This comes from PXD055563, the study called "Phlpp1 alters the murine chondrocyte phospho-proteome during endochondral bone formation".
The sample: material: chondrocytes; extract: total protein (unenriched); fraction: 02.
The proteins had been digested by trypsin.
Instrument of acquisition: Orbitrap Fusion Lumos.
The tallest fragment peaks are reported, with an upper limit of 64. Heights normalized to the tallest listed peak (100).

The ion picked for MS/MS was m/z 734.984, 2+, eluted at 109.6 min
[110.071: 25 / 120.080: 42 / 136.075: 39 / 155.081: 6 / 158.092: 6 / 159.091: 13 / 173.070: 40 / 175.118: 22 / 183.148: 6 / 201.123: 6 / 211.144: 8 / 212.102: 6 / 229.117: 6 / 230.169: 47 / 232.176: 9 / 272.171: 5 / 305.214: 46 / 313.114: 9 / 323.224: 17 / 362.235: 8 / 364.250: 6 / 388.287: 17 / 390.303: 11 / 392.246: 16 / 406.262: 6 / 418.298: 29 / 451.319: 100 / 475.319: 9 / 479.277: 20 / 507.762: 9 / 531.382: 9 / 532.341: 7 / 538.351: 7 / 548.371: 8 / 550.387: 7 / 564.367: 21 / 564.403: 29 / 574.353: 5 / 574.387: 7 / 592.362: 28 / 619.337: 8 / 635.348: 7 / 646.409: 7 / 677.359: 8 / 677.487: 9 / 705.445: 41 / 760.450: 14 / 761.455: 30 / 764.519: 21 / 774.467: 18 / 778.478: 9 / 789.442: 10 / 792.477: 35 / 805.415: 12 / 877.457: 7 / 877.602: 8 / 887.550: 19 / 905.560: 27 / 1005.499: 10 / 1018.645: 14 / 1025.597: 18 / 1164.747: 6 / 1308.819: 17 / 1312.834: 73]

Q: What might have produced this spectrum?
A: [TMTpro]-SSLISLLK[TMTpro] [85%] / [TMTpro]-SSILSLIK[TMTpro] [15%]
The sequence fits with Ile and with Leu.

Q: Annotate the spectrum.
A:
tag ion	305.214
a_1	364.250
b_1	392.246
y_1	451.319
b_2	479.277
a_3	564.367
y_2	564.403
b_3-18	574.353
b_3	592.362
y_3	677.487
b_4	705.445
y_4	764.519
b_5-18	774.467
b_5	792.477
y_5	877.602
b_6-18	887.550
b_6	905.560
b_7	1018.645

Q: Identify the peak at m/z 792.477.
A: The ion at m/z 792.477 is b_5, corresponding to the first 5 residues (SSLIS), charge 1+.

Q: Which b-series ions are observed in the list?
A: b1, b2, b3, b4, b5, b6 and b7.